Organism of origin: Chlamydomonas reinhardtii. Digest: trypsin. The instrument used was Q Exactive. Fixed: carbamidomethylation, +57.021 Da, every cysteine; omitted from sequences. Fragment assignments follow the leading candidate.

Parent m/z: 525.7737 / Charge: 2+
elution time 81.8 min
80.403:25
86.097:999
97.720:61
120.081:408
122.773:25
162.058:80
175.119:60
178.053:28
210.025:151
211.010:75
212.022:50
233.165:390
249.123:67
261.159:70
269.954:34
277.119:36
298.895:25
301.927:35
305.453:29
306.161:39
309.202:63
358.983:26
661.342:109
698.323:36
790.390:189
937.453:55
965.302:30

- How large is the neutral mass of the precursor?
  The neutral mass is 1049.533 Da, from (m/z − 1.00728) × 2.

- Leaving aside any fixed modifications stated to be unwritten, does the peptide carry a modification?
  Nope.

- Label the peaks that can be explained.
  immonium L/I (86.097) | immonium F (120.081) | a2 (233.165) | y7 (790.390) | y6 (661.342) | b2 (261.159) | int. FE-CO (249.123) | y1 (175.119) | y8 (937.453) | y2 (306.161) | int. FE (277.119)

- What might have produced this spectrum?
  IFEGNALMR - 99%

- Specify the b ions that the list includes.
  b2.

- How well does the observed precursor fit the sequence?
  We calculate m/z 525.7737, so the error is 0.0 ppm.

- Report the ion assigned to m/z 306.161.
  The identity of the m/z 306.161 peak is y2: the last 2 residues (MR), charge 1+.

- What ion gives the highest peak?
  m/z 86.097: immonium L/I, the immonium ion of leucine or isoleucine.